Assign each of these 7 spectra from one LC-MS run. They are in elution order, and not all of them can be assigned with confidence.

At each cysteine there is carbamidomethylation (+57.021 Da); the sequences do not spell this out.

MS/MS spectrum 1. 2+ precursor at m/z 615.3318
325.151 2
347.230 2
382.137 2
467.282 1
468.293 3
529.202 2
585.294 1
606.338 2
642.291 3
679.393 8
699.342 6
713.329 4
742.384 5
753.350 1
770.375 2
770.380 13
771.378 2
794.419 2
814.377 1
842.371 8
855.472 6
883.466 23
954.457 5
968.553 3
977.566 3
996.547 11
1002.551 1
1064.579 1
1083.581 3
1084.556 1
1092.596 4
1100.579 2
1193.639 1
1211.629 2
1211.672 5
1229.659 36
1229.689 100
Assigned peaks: 977.566 y8+, 1092.596 y9+ +D, 382.137 b3+ +HDE, 529.202 b4+ +F, 642.291 b5+ +L, 713.329 b6+ +A, 842.371 b7+ +E, 814.377 a7+, 1229.659 prec+
Call: HDEFLAELKK
P(correct): 0.90
Other candidates: none close
Elemental formula: C56H88N14O17
Share of listed intensity explained: 22%
Protein match: Trigger factor (D1631_06480, A0A3M7LB21)
Precursor neutral mass: 1228.649 Da
Termini: one end was not made by the enzyme
Residues the ladder does not order: L8-K10

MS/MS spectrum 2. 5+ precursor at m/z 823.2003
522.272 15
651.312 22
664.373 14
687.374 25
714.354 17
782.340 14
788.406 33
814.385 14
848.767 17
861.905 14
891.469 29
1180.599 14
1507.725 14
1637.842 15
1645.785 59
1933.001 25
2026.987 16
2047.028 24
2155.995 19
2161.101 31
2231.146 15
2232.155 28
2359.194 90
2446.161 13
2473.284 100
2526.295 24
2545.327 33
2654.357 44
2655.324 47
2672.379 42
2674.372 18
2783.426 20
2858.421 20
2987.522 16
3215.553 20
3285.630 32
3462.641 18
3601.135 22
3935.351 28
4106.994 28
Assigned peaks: 687.374 y6+, 664.373 y12++, 2359.194 y21+, 3215.553 y29+, 522.272 b5+, 651.312 b6+ +E, 782.340 b7+ +M, 2526.295 y23-NH3+, 2654.357 y24-NH3+
Call: GFGFIEMNDDEGQQAIEALNGREFN(+0.98)GKELNVSEAKPR isolated at M+1
P(correct): 0.40
Other candidates: GFGFIEMNDDEGQQAIEALN(+0.98)GREFNGKELNVSEAKPR isolated at M+1 [0.20]
Precursor neutral mass: 4110.965 Da (M+1 peak)

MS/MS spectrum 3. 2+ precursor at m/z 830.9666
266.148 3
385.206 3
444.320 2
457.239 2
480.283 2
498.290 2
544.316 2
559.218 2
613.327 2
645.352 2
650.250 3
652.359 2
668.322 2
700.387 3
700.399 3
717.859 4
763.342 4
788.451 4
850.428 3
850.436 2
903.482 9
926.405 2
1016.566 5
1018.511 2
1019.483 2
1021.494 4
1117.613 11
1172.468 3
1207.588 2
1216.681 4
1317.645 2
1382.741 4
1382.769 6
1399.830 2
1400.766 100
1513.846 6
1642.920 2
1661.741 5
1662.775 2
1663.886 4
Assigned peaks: 444.320 y4+, 788.451 y7+ +Q(+0.98)TN, 903.482 y8+ +D, 1016.566 y9+ +L, 1117.613 y10+ +T, 1216.681 y11+ +V, 652.359 y12++ +S, 1400.766 y13+ +P, 1513.846 y14+ +L, 544.316 b5+, 1382.741 y13-H2O+, 385.206 internal PSVT, 498.290 internal PSVTL
Call: FLPSVTLDQ(+0.98)TNAIIK
P(correct): 0.60
Other candidates: FLPSVTLDQTN(+0.98)AIIK [0.40]
Precursor neutral mass: 1659.919 Da

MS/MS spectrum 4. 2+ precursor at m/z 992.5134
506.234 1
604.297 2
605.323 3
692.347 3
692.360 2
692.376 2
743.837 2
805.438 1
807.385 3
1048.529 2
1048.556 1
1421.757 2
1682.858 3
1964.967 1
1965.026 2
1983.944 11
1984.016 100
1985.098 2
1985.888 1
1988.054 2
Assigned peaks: 605.323 y5+, 805.438 y7+ +LS, 1682.858 y15+, 692.360 b6+, 807.385 b7+ +D, 1048.529 b10+ +AGI, 1984.016 prec+
Call: TSIFDKDAGIMLSPN(+0.98)FVK
P(correct): 0.70
Other candidates: none close
Precursor neutral mass: 1983.012 Da

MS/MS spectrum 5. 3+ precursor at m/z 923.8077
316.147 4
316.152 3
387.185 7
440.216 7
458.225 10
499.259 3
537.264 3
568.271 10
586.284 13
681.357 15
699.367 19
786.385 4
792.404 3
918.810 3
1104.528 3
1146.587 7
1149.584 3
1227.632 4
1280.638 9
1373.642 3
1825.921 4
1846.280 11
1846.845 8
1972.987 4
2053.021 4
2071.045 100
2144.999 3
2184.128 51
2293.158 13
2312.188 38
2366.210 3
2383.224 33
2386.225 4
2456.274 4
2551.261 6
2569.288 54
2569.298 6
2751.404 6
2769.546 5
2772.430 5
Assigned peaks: 2071.045 y18+, 2184.128 y19+ +L, 2312.188 y20+ +Q, 2383.224 y21+ +A, 1227.632 y22++ +A, 2569.288 y23+ +D, 316.152 b3+ +TVD, 387.185 b4+ +A, 458.225 b5+ +A, 586.284 b6+ +Q, 699.367 b7+ +L, 2053.021 y18-H2O+, 2366.210 y21-NH3+, 2551.261 y23-H2O+, 440.216 b5-H2O+, 568.271 b6-H2O+, 681.357 b7-H2O+
Call: TVDAAQLPFTFGEEFTKDNQ(+0.98)GLVLK
P(correct): 0.40
Other candidates: TVDAAQLPFTFGEEFTKDN(+0.98)QGLVLK [0.30]
Precursor neutral mass: 2768.401 Da

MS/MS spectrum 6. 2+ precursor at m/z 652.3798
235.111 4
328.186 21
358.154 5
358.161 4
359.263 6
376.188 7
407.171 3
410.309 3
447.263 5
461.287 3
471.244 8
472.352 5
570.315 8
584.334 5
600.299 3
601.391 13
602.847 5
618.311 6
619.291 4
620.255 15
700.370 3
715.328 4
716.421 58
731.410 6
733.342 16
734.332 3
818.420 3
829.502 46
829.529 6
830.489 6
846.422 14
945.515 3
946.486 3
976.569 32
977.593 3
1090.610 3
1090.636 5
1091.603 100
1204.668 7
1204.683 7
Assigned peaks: 359.263 y3+ +LVK, 472.352 y4+ +L, 601.391 y5+ +E, 716.421 y6+ +N(+0.98), 829.502 y7+ +L, 976.569 y8+ +F, 1091.603 y9+ +D, 1204.683 y10+ +L, 602.847 y10++, 328.186 b3+ +VLD, 358.161 internal LN(+0.98)E, 376.188 internal LDF, 471.244 internal LN(+0.98)EL
Call: VLDFLN(+0.98)ELLVK
P(correct): 0.99
Other candidates: none close
Elemental formula: C62H102N12O18
Share of listed intensity explained: 68%
Protein match: oligopeptidase A (D1632_06340, A0A3M7LB48)
Precursor neutral mass: 1302.745 Da
Residues the ladder does not order: L9-K11

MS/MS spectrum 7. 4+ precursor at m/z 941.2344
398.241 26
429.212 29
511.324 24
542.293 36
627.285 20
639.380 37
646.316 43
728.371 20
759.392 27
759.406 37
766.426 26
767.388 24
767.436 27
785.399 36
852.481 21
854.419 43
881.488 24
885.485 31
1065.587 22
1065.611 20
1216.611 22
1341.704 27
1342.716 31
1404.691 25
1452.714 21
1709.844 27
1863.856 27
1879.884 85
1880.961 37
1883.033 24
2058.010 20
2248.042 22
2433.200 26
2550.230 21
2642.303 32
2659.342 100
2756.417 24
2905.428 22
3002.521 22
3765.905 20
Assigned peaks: 646.316 y7+, 759.406 y8+ +L, 398.241 b4+, 511.324 b5+ +L, 639.380 b6+ +Q, 767.436 b7+ +Q, 881.488 b8+ +N, 1065.611 b10+ +IA, 1342.716 b12+ +NY, 2659.342 b23+, 2756.417 b24+ +P, 3002.521 b26+ +FV, 1709.844 b15-H2O+, 2642.303 b23-NH3+, 1880.961 prec++, 429.212 internal SNVQ
Call: VLNALQQNIANYEQQFGEIKEVEPFVLGASNVQA isolated at M+1
P(correct): 0.45
Other candidates: VLNALQQNIANYEQQ(+0.98)FGEIKEVEPFVLGASNVQA [0.20]; VLNALQQNIANYEQ(+0.98)QFGEIKEVEPFVLGASNVQA [0.20]
Protein match: DUF3467 domain-containing protein (D1631_16835, A0A3M7L7V4)
Precursor neutral mass: 3760.908 Da (M+1 peak)

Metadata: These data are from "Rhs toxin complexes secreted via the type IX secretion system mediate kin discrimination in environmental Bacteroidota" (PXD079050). The sample was taken from Chryseobacterium nematophagum. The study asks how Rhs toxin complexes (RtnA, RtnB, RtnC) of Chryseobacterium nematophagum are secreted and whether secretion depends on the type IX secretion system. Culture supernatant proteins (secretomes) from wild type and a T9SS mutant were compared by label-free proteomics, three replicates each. Recorded for this sample: material: culture supernatant (secreted proteins); time: overnight culture; extract: TCA precipitation. Peptides were produced with trypsin as the protease. The peptides were measured on timsTOF HT.